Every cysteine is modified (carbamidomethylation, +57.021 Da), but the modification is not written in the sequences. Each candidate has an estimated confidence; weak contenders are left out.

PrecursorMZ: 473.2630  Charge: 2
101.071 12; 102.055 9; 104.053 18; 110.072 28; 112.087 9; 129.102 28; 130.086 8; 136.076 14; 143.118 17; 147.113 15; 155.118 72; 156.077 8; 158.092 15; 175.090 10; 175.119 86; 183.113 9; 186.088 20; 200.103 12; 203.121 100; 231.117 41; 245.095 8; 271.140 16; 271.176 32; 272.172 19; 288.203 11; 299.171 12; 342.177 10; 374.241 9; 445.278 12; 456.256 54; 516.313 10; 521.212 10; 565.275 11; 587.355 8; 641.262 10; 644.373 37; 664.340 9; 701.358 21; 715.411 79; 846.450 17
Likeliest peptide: VMAGAAAQVK
Conf.: 99%
Mass error: +0.1 ppm; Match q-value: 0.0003; Residues whose order the peaks leave open: Q8-V9
Peak assignments:
101.071: immonium Q
104.053: immonium M
129.102: y1-H2O
130.086: y1-NH3
147.113: y1
200.103: internal-AGA
203.121: a2
231.117: b2
271.140: internal-AAQ
299.171: internal-AQV
342.177: internal-AAAQ
374.241: y3
445.278: y4
516.313: y5
587.355: y6
644.373: y7
715.411: y8
846.450: y9

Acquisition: Species listed for the study: Homo sapiens and Mycobacterium tuberculosis H37Rv. Protein cleavage by trypsin. These spectra were measured on Q Exactive HF-X.